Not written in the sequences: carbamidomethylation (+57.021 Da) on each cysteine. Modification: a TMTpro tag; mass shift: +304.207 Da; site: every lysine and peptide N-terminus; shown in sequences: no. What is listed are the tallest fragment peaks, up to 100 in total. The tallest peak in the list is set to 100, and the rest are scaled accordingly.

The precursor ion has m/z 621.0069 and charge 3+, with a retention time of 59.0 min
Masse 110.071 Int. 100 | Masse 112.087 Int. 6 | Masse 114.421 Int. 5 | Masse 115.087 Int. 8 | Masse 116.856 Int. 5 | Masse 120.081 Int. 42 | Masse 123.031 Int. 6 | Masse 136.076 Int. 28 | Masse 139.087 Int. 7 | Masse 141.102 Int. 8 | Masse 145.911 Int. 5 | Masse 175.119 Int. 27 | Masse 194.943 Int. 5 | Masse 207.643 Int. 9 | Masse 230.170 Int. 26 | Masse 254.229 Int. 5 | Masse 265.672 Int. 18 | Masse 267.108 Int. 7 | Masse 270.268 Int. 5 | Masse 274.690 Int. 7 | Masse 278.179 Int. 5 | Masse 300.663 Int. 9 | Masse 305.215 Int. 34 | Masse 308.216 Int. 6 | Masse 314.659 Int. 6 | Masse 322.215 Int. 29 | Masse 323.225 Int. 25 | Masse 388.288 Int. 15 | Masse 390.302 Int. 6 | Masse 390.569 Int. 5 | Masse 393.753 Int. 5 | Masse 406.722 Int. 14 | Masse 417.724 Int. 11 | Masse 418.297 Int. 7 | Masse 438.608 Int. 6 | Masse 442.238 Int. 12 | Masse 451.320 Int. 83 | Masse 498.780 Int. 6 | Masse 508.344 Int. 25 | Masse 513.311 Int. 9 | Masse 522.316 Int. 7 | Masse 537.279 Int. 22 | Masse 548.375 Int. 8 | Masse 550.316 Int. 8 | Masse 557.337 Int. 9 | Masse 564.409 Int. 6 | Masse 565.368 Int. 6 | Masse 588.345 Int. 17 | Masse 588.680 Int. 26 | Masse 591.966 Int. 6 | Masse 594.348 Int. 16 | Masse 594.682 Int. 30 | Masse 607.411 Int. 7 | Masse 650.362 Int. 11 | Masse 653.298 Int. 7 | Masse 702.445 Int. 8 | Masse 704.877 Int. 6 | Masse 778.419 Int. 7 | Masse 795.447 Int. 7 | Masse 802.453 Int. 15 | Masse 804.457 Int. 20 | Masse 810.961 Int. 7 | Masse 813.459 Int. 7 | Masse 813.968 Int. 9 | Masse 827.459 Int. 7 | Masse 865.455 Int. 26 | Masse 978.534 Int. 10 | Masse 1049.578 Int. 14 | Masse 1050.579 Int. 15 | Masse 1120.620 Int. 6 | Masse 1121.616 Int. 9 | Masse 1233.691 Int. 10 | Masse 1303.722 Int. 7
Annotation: {"imm(R-NH3)": 112.087, "imm(Y)": 136.076, "y1": 175.119, "b2-H3PO4^2+": 265.672, "cleaved tag": 305.215, "b2^2+": 314.659, "b3-H3PO4^2+": 322.215, "b4^2+": 406.722, "b5^2+": 442.238, "b6^2+": 498.780, "y4": 537.279, "b8-H3PO4^2+": 557.337, "parent-H3PO4^3+": 588.345, "parent-H3PO4^3+ 13C": 588.680, "y5": 650.362, "y6": 778.419, "y7": 865.455, "y8": 978.534, "y9": 1049.578, "y9 13C": 1050.579, "y10": 1120.620, "y10 13C": 1121.616, "y11": 1233.691}
Putative IDs:
* RS(ph)LAALSQIAYQR: 99%
Elemental formula: C72[13C]7H135N22[15N]2O25P; Monoisotopic mass: 1859.9943 Da; Mass error: +2.4 ppm; Matched intensity: 35%; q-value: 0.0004; Observed mass: 1859.999 Da; Residues the ladder does not order: R1-S2, A10-Q12

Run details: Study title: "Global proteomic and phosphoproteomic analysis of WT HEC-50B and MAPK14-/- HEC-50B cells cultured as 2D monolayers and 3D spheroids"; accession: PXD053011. Sample: Homo sapiens. Conditions of this sample: strain: HEC-50B; material: cells; time: 12 days culture; extract: phosphopeptides (Fe-NTA enrichment); mixed conditions: wild type and MAPK14 knockout, 2D monolayer and 3D spheroid; fraction: 2. For digestion, trypsin was used. Acquisition: HCD on Orbitrap Exploris 480.